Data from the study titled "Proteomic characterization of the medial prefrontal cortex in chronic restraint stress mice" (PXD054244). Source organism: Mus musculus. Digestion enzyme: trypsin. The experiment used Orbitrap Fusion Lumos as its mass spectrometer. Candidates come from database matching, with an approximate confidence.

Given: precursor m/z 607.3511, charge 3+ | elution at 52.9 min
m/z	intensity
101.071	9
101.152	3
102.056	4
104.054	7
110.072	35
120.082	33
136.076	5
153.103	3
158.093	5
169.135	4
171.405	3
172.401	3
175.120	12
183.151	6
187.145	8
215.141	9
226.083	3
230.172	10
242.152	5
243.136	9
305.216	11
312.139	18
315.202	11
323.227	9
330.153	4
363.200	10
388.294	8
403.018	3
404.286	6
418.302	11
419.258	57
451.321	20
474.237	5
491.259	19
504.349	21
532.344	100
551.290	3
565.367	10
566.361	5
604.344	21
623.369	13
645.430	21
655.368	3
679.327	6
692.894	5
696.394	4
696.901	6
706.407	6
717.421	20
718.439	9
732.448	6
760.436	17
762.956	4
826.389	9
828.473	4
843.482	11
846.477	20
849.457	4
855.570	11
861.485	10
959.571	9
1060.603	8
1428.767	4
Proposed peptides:
* [TMTpro]-NIPMTLELLQSTR: near certain
Formula: C73[13C]7H139N19[15N]2O24S | Theoretical neutral mass: 1819.0198 Da | Intensity explained: 55% | Protein's organism: Mus musculus | Order taken from the database: P3-M4, S11-T12
Annotation: immonium Q 101.071, immonium E 102.056, immonium M 104.054, y1-NH3 158.093, y1 175.120, internal TL-CO 187.145, internal TL 215.141, internal LQ 242.152, internal LE 243.136, cleaved tag 305.216, y3 363.200, b1 419.258, y4-NH3 474.237, y4 491.259, a2 504.349, b2 532.344, y5 604.344, y6 717.421, a4 732.448, b4 760.436, b5-H2O 843.482, y7 846.477, b5 861.485, y9 1060.603